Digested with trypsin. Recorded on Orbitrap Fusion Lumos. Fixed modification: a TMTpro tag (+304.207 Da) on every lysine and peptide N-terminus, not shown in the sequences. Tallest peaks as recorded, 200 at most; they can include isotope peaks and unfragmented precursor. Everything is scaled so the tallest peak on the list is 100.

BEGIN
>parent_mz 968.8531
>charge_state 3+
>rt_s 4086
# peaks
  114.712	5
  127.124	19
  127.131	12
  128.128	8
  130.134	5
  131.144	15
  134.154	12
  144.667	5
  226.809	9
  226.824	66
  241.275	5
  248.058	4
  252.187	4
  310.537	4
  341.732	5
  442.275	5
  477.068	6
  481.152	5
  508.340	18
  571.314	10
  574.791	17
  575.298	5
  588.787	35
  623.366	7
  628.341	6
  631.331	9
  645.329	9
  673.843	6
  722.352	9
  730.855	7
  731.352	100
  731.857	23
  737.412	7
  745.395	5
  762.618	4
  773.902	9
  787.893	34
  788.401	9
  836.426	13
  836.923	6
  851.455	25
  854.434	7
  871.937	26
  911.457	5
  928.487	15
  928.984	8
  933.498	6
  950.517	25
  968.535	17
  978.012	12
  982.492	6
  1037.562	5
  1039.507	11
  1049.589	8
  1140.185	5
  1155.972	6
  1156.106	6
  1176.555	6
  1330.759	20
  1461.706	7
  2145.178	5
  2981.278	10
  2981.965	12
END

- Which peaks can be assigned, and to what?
  y2 +GK 508.340
y3 +D 623.366
y4 +N 737.412
y5 +N 851.455
y6 +V 950.517
y7 +V 1049.589
y10 +PAL 1330.759
b1 +H 442.275
b2 +E 571.314
b3 +G 628.341
b5 +PE 854.434
b6 +G 911.457
b7 +A 982.492
b8 +G 1039.507
b9 +H 1176.555
b9++ 588.787
b10++ +L 645.329
b11++ +G 673.843
b12 +D 1461.706
b12++ 731.352
b13++ +L 787.893
b14++ +P 836.426
b15++ +A 871.937
b16++ +L 928.487
b17++ +V 978.012
y6-NH3 933.498
b12-H2O++ 722.352
reporter ion 127.124
reporter ion 127.131
reporter ion 128.128
reporter ion 130.134
reporter ion 131.144
reporter ion 134.154
b12++ isotope 731.857
b13++ isotope 788.401
b14++ isotope 836.923
b16++ isotope 928.984

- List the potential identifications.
  HEGPEGAGHLGDLPALVVNNDGK (confident, 99%)

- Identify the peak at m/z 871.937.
  m/z 871.937 is b15++: the first 15 residues (HEGPEGAGHLGDLPA), charge 2+.

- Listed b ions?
  b1, b2, b3, b5, b6, b7, b8, b9, b10, b11, b12, b13, b14, b15, b16 and b17.

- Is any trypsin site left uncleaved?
  None.